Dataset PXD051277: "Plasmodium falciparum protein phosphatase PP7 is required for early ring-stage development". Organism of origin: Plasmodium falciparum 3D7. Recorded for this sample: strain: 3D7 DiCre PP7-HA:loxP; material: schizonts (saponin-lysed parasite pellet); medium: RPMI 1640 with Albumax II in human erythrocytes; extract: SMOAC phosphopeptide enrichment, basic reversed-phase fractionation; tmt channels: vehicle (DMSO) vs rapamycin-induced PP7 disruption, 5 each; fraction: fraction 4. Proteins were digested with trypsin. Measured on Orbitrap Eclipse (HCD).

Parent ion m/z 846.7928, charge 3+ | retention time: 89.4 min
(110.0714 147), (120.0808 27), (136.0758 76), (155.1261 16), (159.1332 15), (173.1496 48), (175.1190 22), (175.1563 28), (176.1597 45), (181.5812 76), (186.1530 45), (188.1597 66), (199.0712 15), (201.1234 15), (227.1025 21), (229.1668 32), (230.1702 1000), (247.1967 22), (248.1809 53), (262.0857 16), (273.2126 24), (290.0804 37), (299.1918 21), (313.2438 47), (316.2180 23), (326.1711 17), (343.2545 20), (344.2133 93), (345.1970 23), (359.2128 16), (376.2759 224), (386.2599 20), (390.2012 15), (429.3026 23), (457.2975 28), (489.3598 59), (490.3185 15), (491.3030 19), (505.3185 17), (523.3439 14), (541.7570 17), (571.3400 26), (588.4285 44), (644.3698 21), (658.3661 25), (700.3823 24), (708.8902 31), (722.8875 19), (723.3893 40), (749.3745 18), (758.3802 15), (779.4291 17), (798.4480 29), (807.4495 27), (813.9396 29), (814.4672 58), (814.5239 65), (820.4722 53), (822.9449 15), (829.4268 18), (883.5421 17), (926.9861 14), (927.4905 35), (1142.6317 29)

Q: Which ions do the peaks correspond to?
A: 230.1702 cleaved tag, 376.2759 y1+, 344.2133 b1+, 814.5239 y5+, 489.3598 y2+, 588.4285 y3+, 813.9396 b10-H3PO4++, 457.2975 b2+, 571.3400 b3+, 658.3661 b7++, 700.3823 b4+, 316.2180 a1+, 429.3026 a2+, 722.8875 b8++, 829.4268 b5+, 326.1711 internal PEV, 779.4291 b9++, 883.5421 y6-H3PO4+, 926.9861 b12-H3PO4++

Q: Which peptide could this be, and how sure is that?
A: (tmt)-NINEEK(tmt)EELS(ph)PEVIK(tmt)
Confidence: confident